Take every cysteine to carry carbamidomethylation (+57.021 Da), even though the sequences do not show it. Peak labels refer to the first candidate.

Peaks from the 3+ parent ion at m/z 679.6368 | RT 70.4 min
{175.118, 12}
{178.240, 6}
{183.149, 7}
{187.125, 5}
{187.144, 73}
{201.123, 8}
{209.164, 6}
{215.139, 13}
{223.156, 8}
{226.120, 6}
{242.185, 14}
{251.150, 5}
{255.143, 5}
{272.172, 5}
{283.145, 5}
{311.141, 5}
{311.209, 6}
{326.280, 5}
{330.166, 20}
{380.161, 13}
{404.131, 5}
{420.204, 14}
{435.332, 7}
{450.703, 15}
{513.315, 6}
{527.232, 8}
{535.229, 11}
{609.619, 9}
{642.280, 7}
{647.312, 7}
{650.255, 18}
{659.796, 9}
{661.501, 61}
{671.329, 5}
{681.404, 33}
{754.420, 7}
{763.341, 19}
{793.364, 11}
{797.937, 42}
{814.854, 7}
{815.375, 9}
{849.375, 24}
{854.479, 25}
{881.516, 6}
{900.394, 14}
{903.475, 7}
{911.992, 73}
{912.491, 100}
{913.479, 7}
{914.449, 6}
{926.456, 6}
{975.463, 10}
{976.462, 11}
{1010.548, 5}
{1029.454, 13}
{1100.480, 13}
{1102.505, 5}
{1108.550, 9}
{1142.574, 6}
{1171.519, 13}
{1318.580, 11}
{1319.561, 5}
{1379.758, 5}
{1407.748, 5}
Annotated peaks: 175.118 = y1, 420.204 = y3, 535.229 = y4, 650.255 = y5, 763.341 = y6, 900.394 = y7, 450.703 = y7²⁺, 1029.454 = y8, 1100.480 = y9, 1171.519 = y10, 1318.580 = y11, 659.796 = y11²⁺, 814.854 = y13²⁺, 242.185 = b2, 311.209 = b3-H3PO4
Match: IKS[Phospho]FYFAAEHLDDMNR - 0.98
Elemental formula: C88H130N23O29PS
Monoisotopic mass: 2035.8863 Da
Intensity explained: 20%
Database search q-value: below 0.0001
Residues whose order the peaks leave open: I1-K2, F4-Y5, M14-N15

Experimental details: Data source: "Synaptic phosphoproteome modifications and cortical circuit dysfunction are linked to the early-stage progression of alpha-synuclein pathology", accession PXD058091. The sample was obtained from Mus musculus. The sample: strain: C57; material: sensorimotor cortex homogenate; treatment: alpha-synuclein preformed fibrils; time: 3 months post-injection; extract: phosphopeptide enrichment (PolyMAC). Cleaved with trypsin. Fragmentation was carried out by HCD, with Orbitrap Fusion Lumos as the instrument.